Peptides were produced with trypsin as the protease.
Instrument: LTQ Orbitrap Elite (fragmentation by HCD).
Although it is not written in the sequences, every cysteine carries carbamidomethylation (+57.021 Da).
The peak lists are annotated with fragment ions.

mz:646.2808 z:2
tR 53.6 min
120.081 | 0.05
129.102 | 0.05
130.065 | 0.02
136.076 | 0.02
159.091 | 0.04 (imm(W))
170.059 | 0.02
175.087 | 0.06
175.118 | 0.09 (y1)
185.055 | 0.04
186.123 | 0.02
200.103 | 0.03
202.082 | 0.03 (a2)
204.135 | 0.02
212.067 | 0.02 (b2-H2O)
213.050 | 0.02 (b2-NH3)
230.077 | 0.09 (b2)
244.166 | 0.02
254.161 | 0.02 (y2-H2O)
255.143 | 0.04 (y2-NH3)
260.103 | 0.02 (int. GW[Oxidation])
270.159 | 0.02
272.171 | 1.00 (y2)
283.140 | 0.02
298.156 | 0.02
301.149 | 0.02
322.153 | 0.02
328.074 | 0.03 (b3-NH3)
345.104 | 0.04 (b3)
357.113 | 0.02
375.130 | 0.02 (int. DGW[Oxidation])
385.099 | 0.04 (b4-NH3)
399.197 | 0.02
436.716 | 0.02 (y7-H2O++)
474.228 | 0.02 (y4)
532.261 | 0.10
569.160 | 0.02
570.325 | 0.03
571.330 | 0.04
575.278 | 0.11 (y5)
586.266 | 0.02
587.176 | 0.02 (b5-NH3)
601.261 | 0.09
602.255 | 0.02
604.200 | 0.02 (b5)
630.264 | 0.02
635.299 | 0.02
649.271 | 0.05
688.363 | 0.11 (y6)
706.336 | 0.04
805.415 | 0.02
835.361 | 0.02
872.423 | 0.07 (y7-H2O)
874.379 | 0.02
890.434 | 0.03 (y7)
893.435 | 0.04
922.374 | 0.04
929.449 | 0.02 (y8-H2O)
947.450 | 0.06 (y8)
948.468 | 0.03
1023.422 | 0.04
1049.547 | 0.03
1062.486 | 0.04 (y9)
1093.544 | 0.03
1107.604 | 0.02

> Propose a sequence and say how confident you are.
DNDGW[Oxidation]LTSDPR
Assignment confidence: probable, 90%